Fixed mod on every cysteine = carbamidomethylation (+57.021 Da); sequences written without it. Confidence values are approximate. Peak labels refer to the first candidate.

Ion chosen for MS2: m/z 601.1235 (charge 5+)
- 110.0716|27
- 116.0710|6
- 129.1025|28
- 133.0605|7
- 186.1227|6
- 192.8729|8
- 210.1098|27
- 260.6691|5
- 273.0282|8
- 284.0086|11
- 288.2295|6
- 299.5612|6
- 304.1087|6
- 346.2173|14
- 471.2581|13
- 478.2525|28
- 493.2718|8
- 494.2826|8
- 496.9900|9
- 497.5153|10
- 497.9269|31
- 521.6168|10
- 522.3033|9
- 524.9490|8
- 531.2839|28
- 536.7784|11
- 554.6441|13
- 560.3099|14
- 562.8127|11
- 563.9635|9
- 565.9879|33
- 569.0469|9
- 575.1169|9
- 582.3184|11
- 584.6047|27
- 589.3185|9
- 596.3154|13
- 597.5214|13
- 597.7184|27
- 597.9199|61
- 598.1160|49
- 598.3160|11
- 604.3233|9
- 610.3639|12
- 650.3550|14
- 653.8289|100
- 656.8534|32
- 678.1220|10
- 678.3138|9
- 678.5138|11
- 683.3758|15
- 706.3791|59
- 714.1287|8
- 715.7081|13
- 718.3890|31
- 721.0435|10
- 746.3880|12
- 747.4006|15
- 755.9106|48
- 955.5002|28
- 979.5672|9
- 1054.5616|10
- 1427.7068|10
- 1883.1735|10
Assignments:
y1 +N 133.0605
y8^2+ 494.2826
y9^2+ +H 562.8127
y11^2+ +ST 656.8534
y12^2+ +V 706.3791
y12^3+ 471.2581
y13^2+ +V 755.9106
y15^3+ +GK 565.9879
y16^3+ +D 604.3233
b5 610.3639
b8 +VMD 955.5002
b8^2+ 478.2525
b9 +V 1054.5616
b10^2+ +H 596.3154
b11^2+ +D 653.8289
b13^2+ +GK 746.3880
b13^3+ 497.9269
b15^3+ +VV 563.9635
y13-NH3^2+ 747.4006
b6-H2O^2+ 346.2173
p-H2O^5+ 597.5214
p-NH3^5+ 597.7184
int. GK 186.1227
immonium H 110.0716
p-NH3^5+ 13C 597.9199
p-NH3^5+ 13C2 598.1160
p-NH3^5+ 13C3 598.3160
Leading candidate: [-17.0265]-QIRTKVMDVHDGKVVSTHEQVLRTKN
Est. probability: 90%
Alternatives: none close
Modified residues: cyclisation to pyroglutamate on the N-terminus | Precursor error: -3.9 ppm | Explained intensity: 61% | Bond coverage: 11 of 25 | Observed mass: 3000.581 Da

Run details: Origin (species): Homo sapiens. Spectra were acquired by HCD fragmentation.